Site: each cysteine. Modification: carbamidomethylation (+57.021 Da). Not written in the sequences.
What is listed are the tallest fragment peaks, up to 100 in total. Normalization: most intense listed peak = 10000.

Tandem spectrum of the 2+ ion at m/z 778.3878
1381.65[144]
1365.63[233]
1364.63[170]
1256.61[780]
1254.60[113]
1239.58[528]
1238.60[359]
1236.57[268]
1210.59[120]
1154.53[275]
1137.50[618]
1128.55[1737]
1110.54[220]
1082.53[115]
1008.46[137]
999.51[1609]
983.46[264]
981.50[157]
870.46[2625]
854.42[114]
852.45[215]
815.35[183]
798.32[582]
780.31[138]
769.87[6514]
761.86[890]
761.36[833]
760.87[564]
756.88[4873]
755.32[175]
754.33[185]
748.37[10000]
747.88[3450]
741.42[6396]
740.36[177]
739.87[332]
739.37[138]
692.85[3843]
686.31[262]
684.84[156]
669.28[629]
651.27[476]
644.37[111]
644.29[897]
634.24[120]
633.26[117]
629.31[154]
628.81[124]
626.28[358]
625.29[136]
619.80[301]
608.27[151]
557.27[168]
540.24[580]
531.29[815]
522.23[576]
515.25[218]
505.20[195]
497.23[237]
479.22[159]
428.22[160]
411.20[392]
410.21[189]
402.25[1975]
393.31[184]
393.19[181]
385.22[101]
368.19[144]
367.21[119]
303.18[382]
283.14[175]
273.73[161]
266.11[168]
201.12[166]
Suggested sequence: (carb)-QKQEEEPLEVQR
Probability: 25%
Precursor neutral mass: 1554.761 Da
Peak assignments: 303.18 is y2 | 402.25 is y3 | 531.29 is y4 | 644.37 is y5 | 741.42 is y6 | 870.46 is y7 | 999.51 is y8 | 1128.55 is y9 | 1256.61 is y10 | 628.81 is y10^2+ | 692.85 is y11^2+ | 428.22 is b3 | 557.27 is b4 | 686.31 is b5 | 815.35 is b6 | 1154.53 is b9 | 1381.65 is b11 | 385.22 is y3-17 | 852.45 is y7-18 | 981.50 is y8-18 | 1110.54 is y9-18 | 1238.60 is y10-18 | 1239.58 is y10-17 | 619.80 is y10-18^2+ | 283.14 is b2-17 | 410.21 is b3-18 | 411.20 is b3-17 | 540.24 is b4-17 | 669.28 is b5-17 | 798.32 is b6-17 | 1008.46 is b8-17 | 1137.50 is b9-17 | 1236.57 is b10-17 | 1364.63 is b11-17 | 769.87 is prec-17^2+ | 515.25 is internal KQEE | 629.31 is y10^2+ M+1 | 1365.63 is b11-17 M+1

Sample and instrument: Proteolytic enzyme: trypsin. Instrument used: LTQ Orbitrap. Fragmentation used: CID.